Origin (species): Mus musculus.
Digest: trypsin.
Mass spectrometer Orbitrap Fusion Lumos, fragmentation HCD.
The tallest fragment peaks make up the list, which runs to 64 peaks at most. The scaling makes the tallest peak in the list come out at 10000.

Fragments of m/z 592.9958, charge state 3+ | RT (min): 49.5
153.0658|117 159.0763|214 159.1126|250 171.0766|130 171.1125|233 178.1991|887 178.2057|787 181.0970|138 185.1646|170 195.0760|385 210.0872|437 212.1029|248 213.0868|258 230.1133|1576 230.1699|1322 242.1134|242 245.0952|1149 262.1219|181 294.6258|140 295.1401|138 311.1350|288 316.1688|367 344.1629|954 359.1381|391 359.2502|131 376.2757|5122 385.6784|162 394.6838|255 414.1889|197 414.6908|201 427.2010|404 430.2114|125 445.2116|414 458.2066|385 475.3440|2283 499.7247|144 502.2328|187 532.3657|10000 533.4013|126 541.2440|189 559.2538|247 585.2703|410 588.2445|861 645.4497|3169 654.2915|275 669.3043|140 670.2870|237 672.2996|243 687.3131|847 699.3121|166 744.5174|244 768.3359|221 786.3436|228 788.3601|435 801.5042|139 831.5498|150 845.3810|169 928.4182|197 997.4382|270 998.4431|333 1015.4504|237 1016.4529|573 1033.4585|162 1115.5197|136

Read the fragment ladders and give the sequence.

The 3+ precursor ion, m/z 592.9958, has neutral mass 1775.966 Da.

Start at 19.018 (water plus a proton) and follow the y series from the C-terminus:
y1 376.2757: +357.2579 = K(+229.16)
y2 475.3440: +99.0683 = V
y3 532.3657: +57.0217 = G
y4 645.4497: +113.0840 = L/I
y5 744.5174: +99.0677 = V
y6 831.5498: +87.0324 = S
MH+ exceeds the last y ion by 945.42, corresponding to an unresolved gap

The b ladder begins at 1.007 (a proton) and is read from the N-terminus:
b2 230.1133: +229.1060 = tentatively Q + T, order unknown
b 588.2445: +358.1312 = an unresolved gap
b 687.3131: +99.0686 = V
b 788.3601: +101.0470 = T
b 845.3810: +57.0209 = G
b 1033.4585: +188.0775 = tentatively G + M, or S + T, order unknown

Given the precursor mass, the b ion at 845.3810 and the y ion at 831.5498 break bonds that are 101.05 apart: T

Reading, N- to C-terminus: <gap 229.1060><gap 358.1312>VTGTSVLGVK(+229.16) (unresolved stretches are given as masses). Any L could be I.

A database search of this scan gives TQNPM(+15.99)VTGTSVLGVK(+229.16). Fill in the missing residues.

Gap 229.1060 -> TQ (229.106)
Gap 358.1312 -> NPM(+15.99) (358.131)
Its calculated mass is 1775.965 Da, and the precursor gives 1775.966.

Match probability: 98%
Matched peaks:
y3 532.3657
y1 376.2757
y4 645.4497
y2 475.3440
b2 230.1133
cleaved tag 230.1699
int PM(+15.99) 245.0952
int PM(+15.99)V 344.1629
b5 588.2445
b6 687.3131
b7 788.3601
int PM(+15.99)VT 445.2116
int NPM(+15.99) 359.1381
int NPM(+15.99)V 458.2066
b2-NH3 213.0868
b2-H2O 212.1029
y5 744.5174
b10-H2O 1015.4504
b6-NH3 670.2870
int LG 171.1125
int TG 159.0763
b9-H2O 928.4182
int PM(+15.99)VTG 502.2328
b8 845.3810
b10 1033.4585
y6 831.5498
b6-H2O 669.3043
y1-NH3 359.2502